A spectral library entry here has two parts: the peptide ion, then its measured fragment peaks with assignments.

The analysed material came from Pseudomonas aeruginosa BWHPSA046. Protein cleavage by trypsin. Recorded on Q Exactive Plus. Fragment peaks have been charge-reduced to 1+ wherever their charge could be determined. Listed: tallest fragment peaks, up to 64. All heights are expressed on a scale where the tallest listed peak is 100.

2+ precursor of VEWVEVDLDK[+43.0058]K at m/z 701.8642
```
• 97.834|8
• 101.072|11
• 102.055|11 "E immonium"
• 110.071|23
• 120.081|31
• 127.086|44
• 129.102|32 "y1-H2O"
• 130.065|11
• 130.086|7 "y1-NH3"
• 132.081|7
• 133.061|21
• 136.075|45
• 143.118|33
• 147.112|9 "y1"
• 157.134|7
• 159.077|12
• 159.091|100 "W immonium"
• 169.097|8
• 173.129|12
• 175.119|24
• 183.149|6
• 186.088|10
• 187.144|16
• 199.180|14
• 201.086|6
• 201.123|48 "a2"
• 212.104|11
• 213.087|9
• 213.159|7
• 214.117|7
• 215.139|9
• 226.119|7
• 228.135|8
• 229.117|48 "b2"
• 241.134|7
• 258.161|28
• 272.161|11
• 286.155|11
• 300.155|10
• 316.128|6
• 318.212|9 "y2"
• 333.189|8
• 415.197|34 "b3"
• 529.291|7 "y4-NH3"
• 543.326|13
• 546.325|6 "y4"
• 591.268|7
• 618.342|8
• 661.352|8 "y5"
• 717.416|8
• 742.369|6 "b6"
• 743.391|9 "y6-NH3"
• 760.413|18 "y6"
• 846.457|46
• 872.437|22 "y7-NH3"
• 873.490|25
• 889.462|18 "y7"
• 890.448|7
• 945.520|28
• 971.496|16 "y8-NH3"
• 988.524|18 "y8"
• 1131.602|27
• 1157.575|13 "y9-NH3"
• 1287.636|17
```
How sure: fairly confident

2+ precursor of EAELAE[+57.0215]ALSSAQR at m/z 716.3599
```
• 101.071|9 "Q immonium"
• 102.056|13 "a1"
• 110.072|5
• 120.081|6
• 127.087|15
• 129.065|4
• 129.102|10
• 130.065|8
• 136.076|16
• 143.118|6
• 159.077|14 "internal SA"
• 159.092|9
• 173.093|10 "a2"
• 175.119|29 "y1"
• 183.077|14 "b2-H2O"
• 197.128|9
• 201.087|19 "b2"
• 201.124|4 "internal LS"
• 215.139|10 "internal EL-CO"
• 225.122|5 "internal EL-H2O"
• 243.135|15 "internal EL"
• 246.155|6
• 258.110|6 "internal AE[+57.0215]"
• 271.178|8
• 272.126|7
• 299.171|8
• 303.178|6 "y2"
• 312.120|19 "b3-H2O"
• 314.171|11 "internal AEL"
• 330.129|35 "b3"
• 338.183|17
• 371.194|7 "internal LAE[+57.0215]"
• 374.217|6 "y3"
• 425.202|12 "b4-H2O"
• 443.219|6 "b4"
• 459.734|5 "y8++"
• 460.203|8
• 461.245|14 "y4"
• 496.240|9 "b5-H2O"
• 517.262|12
• 548.279|61 "y5"
• 560.281|18
• 567.290|5
• 571.357|4
• 616.330|8
• 618.322|19
• 659.345|10
• 661.362|54 "y6"
• 664.860|10
• 672.369|8
• 703.327|6
• 708.352|8
• 731.399|7
• 732.401|100 "y7"
• 843.424|11
• 860.445|38
• 917.465|6
• 918.462|96 "y8"
• 969.514|11
• 973.520|25
• 989.501|100 "y9"
• 1033.516|14
• 1102.574|17 "y10"
• 1231.617|6 "y11"
```
How sure: fairly confident